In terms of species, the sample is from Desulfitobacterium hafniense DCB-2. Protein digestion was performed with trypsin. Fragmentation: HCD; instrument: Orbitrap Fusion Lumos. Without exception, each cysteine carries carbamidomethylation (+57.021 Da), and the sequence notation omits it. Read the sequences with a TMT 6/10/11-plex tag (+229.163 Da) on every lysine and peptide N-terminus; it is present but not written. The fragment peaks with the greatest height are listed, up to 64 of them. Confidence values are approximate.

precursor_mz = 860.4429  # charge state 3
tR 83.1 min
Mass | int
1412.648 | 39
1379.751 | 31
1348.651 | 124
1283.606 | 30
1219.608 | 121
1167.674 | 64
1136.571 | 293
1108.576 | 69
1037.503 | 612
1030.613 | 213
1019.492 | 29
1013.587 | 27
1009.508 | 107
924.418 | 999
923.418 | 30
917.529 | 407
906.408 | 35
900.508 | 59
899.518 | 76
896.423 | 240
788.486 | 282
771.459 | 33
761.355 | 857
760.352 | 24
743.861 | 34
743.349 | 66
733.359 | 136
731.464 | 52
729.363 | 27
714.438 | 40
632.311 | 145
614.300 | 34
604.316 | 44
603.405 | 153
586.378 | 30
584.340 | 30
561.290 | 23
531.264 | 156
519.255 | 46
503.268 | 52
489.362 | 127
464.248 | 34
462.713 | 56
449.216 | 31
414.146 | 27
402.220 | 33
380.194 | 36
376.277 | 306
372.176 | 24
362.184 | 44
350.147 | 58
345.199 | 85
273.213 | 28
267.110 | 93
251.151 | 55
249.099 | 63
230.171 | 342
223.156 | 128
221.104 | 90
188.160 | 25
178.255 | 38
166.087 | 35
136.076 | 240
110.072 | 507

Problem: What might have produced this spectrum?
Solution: DGETEYIVM(+15.99)EHIEGQNLK 99%

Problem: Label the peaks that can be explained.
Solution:
- imm(H), 110.072
- imm(Y), 136.076
- internal HI-CO, 223.156
- cleaved tag, 230.171
- internal EH-H2O, 249.099
- internal HI, 251.151
- internal EH, 267.110
- b1, 345.199
- internal EHI-H2O, 362.184
- y1, 376.277
- internal EHI, 380.194
- b2, 402.220
- internal M(+15.99)EH, 414.146
- y2, 489.362
- a3, 503.268
- b3, 531.264
- y8(2+), 584.340
- y3-NH3, 586.378
- y3, 603.405
- a4, 604.316
- b4-H2O, 614.300
- b4, 632.311
- y4-NH3, 714.438
- y4, 731.464
- a5, 733.359
- b5-H2O, 743.349
- b5, 761.355
- y5-NH3, 771.459
- y5, 788.486
- b13(2+), 896.423
- y6-H2O, 899.518
- y6-NH3, 900.508
- b6-H2O, 906.408
- y6, 917.529
- b6, 924.418
- a7, 1009.508
- y7-NH3, 1013.587
- b7-H2O, 1019.492
- y7, 1030.613
- b7, 1037.503
- a8, 1108.576
- b8, 1136.571
- y8, 1167.674
- b9-CH4SO, 1219.608
- b9, 1283.606
- b10-CH4SO, 1348.651
- y10-CH4SO, 1379.751
- b10, 1412.648